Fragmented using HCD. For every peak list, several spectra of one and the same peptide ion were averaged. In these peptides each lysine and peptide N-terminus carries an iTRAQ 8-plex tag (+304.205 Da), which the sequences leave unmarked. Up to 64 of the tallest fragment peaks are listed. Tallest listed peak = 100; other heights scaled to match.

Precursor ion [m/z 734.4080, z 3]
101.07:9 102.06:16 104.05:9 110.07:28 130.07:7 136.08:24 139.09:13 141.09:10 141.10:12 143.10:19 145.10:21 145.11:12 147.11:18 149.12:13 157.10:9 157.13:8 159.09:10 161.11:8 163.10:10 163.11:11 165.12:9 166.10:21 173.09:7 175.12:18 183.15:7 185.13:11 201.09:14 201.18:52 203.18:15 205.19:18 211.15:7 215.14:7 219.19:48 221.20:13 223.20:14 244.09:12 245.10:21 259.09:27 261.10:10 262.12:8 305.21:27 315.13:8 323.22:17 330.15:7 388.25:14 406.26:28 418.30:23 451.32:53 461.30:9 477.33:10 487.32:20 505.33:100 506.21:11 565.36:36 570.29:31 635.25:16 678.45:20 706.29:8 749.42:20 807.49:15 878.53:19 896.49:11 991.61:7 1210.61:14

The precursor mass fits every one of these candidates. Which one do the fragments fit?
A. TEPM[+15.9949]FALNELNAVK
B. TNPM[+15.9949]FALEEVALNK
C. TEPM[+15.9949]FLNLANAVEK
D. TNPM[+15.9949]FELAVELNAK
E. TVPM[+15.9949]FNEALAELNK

Answer: E
Matching b and y ions: 2 for A, 4 for B, 2 for C, 3 for D and 11 for E.

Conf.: 99%
Peak identities: 102.06 [imm(E)] | 104.05 [imm(M)] | 305.21 [intact tag] | 315.13 [internal NEA] | 406.26 [b1] | 451.32 [y1] | 477.33 [a2] | 487.32 [b2-H2O] | 505.33 [b2] | 506.21 [internal PM[+15.9949]FN] | 565.36 [y2] | 635.25 [internal PM[+15.9949]FNE] | 678.45 [y3] | 706.29 [internal PM[+15.9949]FNEA] | 749.42 [b4] | 807.49 [y4] | 878.53 [y5] | 896.49 [b5] | 991.61 [y6] | 1210.61 [b8]